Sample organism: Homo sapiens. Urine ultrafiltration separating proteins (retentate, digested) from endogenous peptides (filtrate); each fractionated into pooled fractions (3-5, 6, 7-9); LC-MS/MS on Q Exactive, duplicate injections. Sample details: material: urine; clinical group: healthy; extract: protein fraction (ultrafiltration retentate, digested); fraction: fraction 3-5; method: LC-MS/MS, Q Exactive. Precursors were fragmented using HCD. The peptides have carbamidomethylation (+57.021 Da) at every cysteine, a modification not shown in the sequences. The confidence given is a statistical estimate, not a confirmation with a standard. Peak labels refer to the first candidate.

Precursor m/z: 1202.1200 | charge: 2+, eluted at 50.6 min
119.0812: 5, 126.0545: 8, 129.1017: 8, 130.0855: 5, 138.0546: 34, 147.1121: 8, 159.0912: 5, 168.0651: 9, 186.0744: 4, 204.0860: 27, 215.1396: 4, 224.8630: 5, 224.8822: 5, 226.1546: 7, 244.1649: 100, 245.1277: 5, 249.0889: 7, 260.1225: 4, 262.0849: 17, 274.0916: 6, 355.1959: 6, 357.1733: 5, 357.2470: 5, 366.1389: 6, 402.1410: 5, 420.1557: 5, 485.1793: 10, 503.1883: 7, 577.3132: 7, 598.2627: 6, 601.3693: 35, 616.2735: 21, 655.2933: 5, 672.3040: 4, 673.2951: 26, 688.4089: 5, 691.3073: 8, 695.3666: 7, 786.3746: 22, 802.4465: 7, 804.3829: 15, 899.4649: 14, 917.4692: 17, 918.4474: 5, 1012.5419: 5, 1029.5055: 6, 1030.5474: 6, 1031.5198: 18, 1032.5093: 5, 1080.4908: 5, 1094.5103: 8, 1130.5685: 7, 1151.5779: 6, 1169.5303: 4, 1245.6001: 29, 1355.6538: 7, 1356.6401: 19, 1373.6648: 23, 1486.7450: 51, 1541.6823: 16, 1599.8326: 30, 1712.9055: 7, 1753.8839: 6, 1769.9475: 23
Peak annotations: 147.1121 -> y1 +K | 244.1649 -> y2 +P | 357.2470 -> y3 +I | 601.3693 -> y5 +PF | 688.4089 -> y6 +S | 802.4465 -> y7 +N | 1031.5198 -> y9 +ND | 1130.5685 -> y10 +V | 1245.6001 -> y11 +D | 1373.6648 -> y12 +Q | 1599.8326 -> y14 +IL | 1712.9055 -> y15 +I | 1769.9475 -> y16 +G | 1151.5779 -> y21++ | 262.0849 -> b2 +TC | 420.1557 -> b4 +TG | 691.3073 -> b7 +TLG | 804.3829 -> b8 +I | 917.4692 -> b9 +I | 1030.5474 -> b10 +L | 1486.7450 -> b14 | 129.1017 -> y1-H2O | 130.0855 -> y1-NH3 | 226.1546 -> y2-H2O | 1355.6538 -> y12-H2O | 1356.6401 -> y12-NH3 | 402.1410 -> b4-H2O | 503.1883 -> b5-H2O | 616.2735 -> b6-H2O | 673.2951 -> b7-H2O | 786.3746 -> b8-H2O | 899.4649 -> b9-H2O | 1012.5419 -> b10-H2O | 215.1396 -> TL internal | 245.1277 -> PF internal | 260.1225 -> TGT internal | 357.1733 -> LQD internal
Peptide candidates:
* TCTGTLGIILQDVNDNSPFIPK | 0.99
PTMs: only the fixed ones
Theoretical neutral mass: 2402.2152 Da
Share of listed intensity explained: 73%
Bond coverage: 18 of 21
Source protein: Desmocollin-2 (DSC2, Q02487)
Residues: 558-579
Species: Homo sapiens